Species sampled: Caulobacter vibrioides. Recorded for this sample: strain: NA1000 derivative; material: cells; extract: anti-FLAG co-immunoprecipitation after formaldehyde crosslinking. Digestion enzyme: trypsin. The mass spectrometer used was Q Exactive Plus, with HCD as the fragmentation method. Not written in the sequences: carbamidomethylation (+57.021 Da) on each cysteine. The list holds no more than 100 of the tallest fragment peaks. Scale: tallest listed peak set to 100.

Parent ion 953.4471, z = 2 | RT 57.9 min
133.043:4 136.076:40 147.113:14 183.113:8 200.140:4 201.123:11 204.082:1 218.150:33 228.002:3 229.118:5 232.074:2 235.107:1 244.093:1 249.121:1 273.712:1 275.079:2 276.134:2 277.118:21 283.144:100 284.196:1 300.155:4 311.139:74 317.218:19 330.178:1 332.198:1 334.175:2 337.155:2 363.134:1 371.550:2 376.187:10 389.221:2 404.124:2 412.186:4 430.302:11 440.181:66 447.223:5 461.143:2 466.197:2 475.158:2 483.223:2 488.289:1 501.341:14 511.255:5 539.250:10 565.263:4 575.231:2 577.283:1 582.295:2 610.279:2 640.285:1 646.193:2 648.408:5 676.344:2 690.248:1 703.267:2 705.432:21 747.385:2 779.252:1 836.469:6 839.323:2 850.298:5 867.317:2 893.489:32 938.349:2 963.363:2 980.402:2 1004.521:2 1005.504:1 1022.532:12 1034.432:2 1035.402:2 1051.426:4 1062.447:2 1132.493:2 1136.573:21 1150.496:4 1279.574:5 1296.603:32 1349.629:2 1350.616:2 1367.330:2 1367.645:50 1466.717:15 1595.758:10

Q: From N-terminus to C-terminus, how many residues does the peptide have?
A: It contains 17 residues.

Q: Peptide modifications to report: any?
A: No modification to report.

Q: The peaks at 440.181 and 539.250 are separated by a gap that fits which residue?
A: The separation is 99.069, consistent with valine (V) at residue mass 99.068.

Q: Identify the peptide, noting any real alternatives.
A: YFEVACNEGMGFALVAK
ID confidence: 0.99
Alternatives: none close

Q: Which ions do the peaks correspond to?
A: imm C(cam) 133.043 | imm Y 136.076 | y1 147.113 | y2-18 200.140 | y2-17 201.123 | int(AC-28) 204.082 | y2 218.150 | int(EV) 229.118 | int(AC) 232.074 | int(NE) 244.093 | int(FE-28) 249.121 | int(CN) 275.079 | int(GFA) 276.134 | int(FE) 277.118 | a2 283.144 | int(ALV) 284.196 | int(EVA) 300.155 | b2 311.139 | y3 317.218 | int(FAL) 332.198 | int(FEV) 376.187 | int(GFAL) 389.221 | int(CNE) 404.124 | a3 412.186 | y4 430.302 | b3 440.181 | int(FEVA) 447.223 | int(CNEG) 461.143 | int(ACNE) 475.158 | y5 501.341 | a4 511.255 | b4 539.250 | y6 648.408 | y7 705.432 | y8 836.469 | y9 893.489 | y10-18 1004.521 | y10-17 1005.504 | y10 1022.532 | y11 1136.573 | y12-17 1279.574 | y12 1296.603 | y13-18 1349.629 | y13-17 1350.616 | y13 1367.645 | y14 1466.717 | y15 1595.758

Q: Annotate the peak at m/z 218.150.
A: That peak, m/z 218.150, is y2: the last 2 residues (AK), charge 1+.

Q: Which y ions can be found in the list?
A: y1, y2, y3, y4, y5, y6, y7, y8, y9, y10, y11, y12, y13, y14 and y15.